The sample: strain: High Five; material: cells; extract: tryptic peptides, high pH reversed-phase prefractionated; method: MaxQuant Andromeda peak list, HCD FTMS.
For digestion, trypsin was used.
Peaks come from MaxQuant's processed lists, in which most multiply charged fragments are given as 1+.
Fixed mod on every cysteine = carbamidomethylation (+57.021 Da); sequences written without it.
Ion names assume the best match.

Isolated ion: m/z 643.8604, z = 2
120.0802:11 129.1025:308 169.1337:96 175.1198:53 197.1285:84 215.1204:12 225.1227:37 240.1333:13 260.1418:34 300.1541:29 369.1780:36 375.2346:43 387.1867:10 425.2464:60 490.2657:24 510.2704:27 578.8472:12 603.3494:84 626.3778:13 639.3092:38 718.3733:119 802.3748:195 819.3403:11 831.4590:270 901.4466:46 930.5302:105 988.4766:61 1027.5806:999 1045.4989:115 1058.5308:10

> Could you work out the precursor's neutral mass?
It is 1285.706 Da, since (m/z − 1.00728) × 2 gives that value.

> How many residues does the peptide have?
11 residues long.

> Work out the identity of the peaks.
y1 +R = 175.1198 | y3 +SL = 375.2346 | y4 +D = 490.2657 | y5 +I = 603.3494 | y6 +D = 718.3733 | y7 +L = 831.4590 | y8 +V = 930.5302 | y9 +P = 1027.5806 | b2 +MK = 260.1418 | int. PV-28 = 169.1337 | int. PV = 197.1285

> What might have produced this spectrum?
MKPVLDIDSLR (99%)